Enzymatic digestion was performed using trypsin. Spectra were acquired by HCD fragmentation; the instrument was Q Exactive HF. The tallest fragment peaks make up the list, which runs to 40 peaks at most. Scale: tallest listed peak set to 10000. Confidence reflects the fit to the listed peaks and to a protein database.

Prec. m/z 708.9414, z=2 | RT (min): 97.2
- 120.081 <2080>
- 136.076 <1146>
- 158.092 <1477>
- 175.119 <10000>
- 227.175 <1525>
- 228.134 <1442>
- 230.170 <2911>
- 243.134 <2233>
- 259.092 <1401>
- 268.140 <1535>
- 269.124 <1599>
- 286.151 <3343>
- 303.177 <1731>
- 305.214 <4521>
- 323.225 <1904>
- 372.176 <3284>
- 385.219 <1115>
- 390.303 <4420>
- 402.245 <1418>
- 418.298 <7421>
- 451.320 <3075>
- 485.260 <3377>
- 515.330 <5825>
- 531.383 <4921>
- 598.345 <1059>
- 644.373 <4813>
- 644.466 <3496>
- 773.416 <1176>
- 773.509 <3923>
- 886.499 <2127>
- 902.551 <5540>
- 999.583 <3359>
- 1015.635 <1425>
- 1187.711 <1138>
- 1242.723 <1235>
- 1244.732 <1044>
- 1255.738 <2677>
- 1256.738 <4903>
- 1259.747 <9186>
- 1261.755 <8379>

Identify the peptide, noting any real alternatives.
[TMTpro]-ILLEELVQR
Probability: 0.99

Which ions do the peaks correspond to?
175.119: y1
303.177: y2
402.245: y3
515.330: y4
644.373: y5
773.416: y6
886.499: y7
999.583: y8
418.298: b1
531.383: b2
644.466: b3
773.509: b4
902.551: b5
1015.635: b6
158.092: y1-NH3
286.151: y2-NH3
385.219: y3-NH3
390.303: a1
227.175: internal LL
228.134: internal VQ
243.134: internal LE
259.092: internal EE
372.176: internal LEE
485.260: internal LLEE
305.214: whole tag